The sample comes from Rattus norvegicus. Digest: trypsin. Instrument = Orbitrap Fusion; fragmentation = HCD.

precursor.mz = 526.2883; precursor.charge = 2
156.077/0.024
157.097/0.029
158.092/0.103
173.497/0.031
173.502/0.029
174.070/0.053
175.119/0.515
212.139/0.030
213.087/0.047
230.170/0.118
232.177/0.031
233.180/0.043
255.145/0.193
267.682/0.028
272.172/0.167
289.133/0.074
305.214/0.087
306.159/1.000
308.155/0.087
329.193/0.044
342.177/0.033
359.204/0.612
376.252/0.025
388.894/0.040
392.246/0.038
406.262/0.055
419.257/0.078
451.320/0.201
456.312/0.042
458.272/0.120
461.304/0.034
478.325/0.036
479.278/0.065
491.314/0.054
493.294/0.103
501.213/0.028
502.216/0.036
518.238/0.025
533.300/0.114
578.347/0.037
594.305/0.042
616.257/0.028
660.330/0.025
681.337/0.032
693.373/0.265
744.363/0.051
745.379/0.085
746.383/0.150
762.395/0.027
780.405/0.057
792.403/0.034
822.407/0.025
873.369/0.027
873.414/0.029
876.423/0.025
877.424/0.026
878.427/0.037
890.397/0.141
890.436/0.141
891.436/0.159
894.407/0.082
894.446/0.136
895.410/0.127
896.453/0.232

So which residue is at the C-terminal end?
Arginine, i.e. R.

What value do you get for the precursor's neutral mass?
In daltons, 1050.562, from (m/z − 1.00728) × 2.

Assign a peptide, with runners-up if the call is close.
{"(tmtpro)-SSVDSPR": 0.99}

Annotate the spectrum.
y1-NH3 = 158.092; y1 = 175.119; y2-NH3 = 255.145; y2 = 272.172; cleaved tag = 305.214; y3-NH3 = 342.177; y3 = 359.204; b1 = 392.246; b2 = 479.278; b3 = 578.347; y6 = 660.330; b4 = 693.373; b5-H2O = 762.395; b5 = 780.405

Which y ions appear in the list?
y1, y2, y3 and y6.

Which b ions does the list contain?
b1, b2, b3, b4 and b5.